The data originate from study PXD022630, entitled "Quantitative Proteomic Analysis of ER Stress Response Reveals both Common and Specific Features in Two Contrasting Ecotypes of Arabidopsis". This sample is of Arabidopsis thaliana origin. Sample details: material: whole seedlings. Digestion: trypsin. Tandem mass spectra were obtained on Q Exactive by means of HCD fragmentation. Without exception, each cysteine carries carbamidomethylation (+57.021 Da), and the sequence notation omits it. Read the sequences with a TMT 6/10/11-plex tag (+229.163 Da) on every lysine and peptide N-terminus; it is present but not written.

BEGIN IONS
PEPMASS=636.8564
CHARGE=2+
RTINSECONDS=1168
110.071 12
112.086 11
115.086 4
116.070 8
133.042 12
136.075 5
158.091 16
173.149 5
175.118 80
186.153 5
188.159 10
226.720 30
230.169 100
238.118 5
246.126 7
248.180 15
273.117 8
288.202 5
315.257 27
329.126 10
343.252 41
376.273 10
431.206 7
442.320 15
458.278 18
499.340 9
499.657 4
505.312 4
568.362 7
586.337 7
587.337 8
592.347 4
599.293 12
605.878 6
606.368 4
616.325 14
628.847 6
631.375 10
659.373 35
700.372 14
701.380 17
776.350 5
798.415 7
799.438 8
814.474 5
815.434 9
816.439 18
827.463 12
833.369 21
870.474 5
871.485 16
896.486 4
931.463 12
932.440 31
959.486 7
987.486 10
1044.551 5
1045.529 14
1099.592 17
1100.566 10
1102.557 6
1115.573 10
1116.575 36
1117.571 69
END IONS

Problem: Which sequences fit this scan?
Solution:
- IDQNLGLDR, 99%

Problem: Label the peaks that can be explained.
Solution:
  112.086 R-NH3 immonium
  158.091 y1-NH3
  175.118 y1
  230.169 whole tag
  273.117 y2-NH3
  315.257 a1
  343.252 b1
  458.278 b2
  586.337 b3
  700.372 b4
  798.415 y7-NH3
  815.434 y7
  870.474 b6